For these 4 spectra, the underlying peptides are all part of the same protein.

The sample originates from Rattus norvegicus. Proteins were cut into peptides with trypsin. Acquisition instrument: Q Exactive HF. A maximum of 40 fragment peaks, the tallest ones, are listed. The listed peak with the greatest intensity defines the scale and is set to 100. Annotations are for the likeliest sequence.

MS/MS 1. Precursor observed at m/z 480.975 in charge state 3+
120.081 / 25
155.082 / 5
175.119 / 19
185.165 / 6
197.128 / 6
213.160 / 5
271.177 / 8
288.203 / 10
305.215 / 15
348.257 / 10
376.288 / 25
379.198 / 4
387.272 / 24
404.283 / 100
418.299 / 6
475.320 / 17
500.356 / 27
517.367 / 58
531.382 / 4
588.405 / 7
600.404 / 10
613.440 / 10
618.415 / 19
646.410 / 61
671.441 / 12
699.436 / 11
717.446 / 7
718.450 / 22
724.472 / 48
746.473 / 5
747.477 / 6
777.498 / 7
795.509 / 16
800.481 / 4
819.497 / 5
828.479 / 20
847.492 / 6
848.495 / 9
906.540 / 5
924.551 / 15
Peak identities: 175.12 is y1, 288.20 is y2, 387.27 is y3, 500.36 is y4, 613.44 is y5, 724.47 is y6, 795.51 is y7, 924.55 is y8, 404.28 is b1, 517.37 is b2, 646.41 is b3, 717.45 is b4, 828.48 is b5, 271.18 is y2-NH3, 777.50 is y7-H2O, 906.54 is y8-H2O, 699.44 is b4-H2O, 376.29 is a1, 618.42 is a3, 800.48 is a5, 185.17 is internal-LV-CO, 213.16 is internal-LV, 305.22 is cleaved tag
Proposed peptides:
1. [TMTpro]-VLEAE[Dehydrated]LLVLR, 0.90

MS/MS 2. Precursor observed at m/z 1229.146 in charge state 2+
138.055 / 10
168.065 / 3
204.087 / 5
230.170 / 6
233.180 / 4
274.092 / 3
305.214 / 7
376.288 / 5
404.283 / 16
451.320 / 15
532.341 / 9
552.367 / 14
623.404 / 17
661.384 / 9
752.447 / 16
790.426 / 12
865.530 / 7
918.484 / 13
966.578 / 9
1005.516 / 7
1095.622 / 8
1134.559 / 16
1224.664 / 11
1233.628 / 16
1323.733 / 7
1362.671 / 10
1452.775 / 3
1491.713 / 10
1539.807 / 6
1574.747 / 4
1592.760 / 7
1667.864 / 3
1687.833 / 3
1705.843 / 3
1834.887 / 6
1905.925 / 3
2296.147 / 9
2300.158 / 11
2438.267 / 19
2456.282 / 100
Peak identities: 451.32 is y1, 552.37 is y2, 623.40 is y3, 752.45 is y4, 865.53 is y5, 966.58 is y6, 1095.62 is y7, 1224.66 is y8, 1323.73 is y9, 1452.78 is y10, 1539.81 is y11, 1667.86 is y12, 404.28 is b1, 532.34 is b2, 661.38 is b3, 790.43 is b4, 918.48 is b5, 1005.52 is b6, 1134.56 is b7, 1233.63 is b8, 1362.67 is b9, 1491.71 is b10, 1592.76 is b11, 1705.84 is b12, 1834.89 is b13, 1905.93 is b14, 1574.75 is b11-H2O, 1687.83 is b12-H2O, 376.29 is a1, 305.21 is cleaved tag
Proposed peptides:
1. [TMTpro]-VQEEQSEVEETIEATK[TMTpro], 0.99

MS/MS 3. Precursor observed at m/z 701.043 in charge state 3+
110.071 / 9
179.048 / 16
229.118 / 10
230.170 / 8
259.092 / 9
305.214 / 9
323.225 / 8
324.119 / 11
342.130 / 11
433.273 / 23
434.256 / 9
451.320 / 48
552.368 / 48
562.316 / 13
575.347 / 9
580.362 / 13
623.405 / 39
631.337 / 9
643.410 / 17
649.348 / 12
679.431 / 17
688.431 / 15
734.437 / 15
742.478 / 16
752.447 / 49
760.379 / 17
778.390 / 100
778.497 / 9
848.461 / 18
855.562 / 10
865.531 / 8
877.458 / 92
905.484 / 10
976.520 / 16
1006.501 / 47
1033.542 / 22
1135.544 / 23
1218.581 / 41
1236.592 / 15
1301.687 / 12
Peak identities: 451.32 is y1, 552.37 is y2, 623.41 is y3, 752.45 is y4, 865.53 is y5, 433.27 is y5²⁺, 434.26 is b1, 562.32 is b2, 649.35 is b3, 778.39 is b4, 877.46 is b5, 1006.50 is b6, 1135.54 is b7, 1236.59 is b8, 734.44 is y4-H2O, 631.34 is b3-H2O, 760.38 is b4-H2O, 1218.58 is b8-H2O, 229.12 is internal-EV, 259.09 is internal-EE, 305.21 is cleaved tag
Proposed peptides:
1. [TMTpro]-EQSEVEETIEATK[TMTpro], 0.99

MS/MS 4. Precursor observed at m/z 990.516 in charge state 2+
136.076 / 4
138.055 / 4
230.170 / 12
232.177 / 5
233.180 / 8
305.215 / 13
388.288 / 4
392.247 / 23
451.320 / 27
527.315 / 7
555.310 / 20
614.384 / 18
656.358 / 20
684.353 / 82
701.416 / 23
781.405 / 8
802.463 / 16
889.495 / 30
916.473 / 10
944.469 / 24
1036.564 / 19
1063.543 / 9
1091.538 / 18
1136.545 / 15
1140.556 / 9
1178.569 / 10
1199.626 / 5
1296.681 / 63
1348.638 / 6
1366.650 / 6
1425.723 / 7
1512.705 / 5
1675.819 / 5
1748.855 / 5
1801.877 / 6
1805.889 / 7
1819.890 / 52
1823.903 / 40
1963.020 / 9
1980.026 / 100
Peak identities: 451.32 is y1, 614.38 is y2, 701.42 is y3, 802.46 is y4, 889.50 is y5, 1036.56 is y6, 1199.63 is y7, 1296.68 is y8, 1425.72 is y9, 392.25 is b1, 555.31 is b2, 684.35 is b3, 781.41 is b4, 944.47 is b5, 1091.54 is b6, 1178.57 is b7, 1366.65 is b9, 1348.64 is b9-H2O, 527.32 is a2, 656.36 is a3, 916.47 is a5, 1063.54 is a6, 1980.03 is precursor, 136.08 is imm Y, 305.22 is cleaved tag
Proposed peptides:
1. [TMTpro]-SYEPYFSTSYK[TMTpro], 0.99

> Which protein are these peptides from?
Neurofilament light polypeptide (Nefl, P19527).

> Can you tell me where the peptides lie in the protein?
SYEPYFSTSYK (5-15), VLEAELLVLR (117-126), VQEEQSEVEETIEATK (448-463), EQSEVEETIEATK (451-463).

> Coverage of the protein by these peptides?
Together they cover 37 out of 542 residues (7%).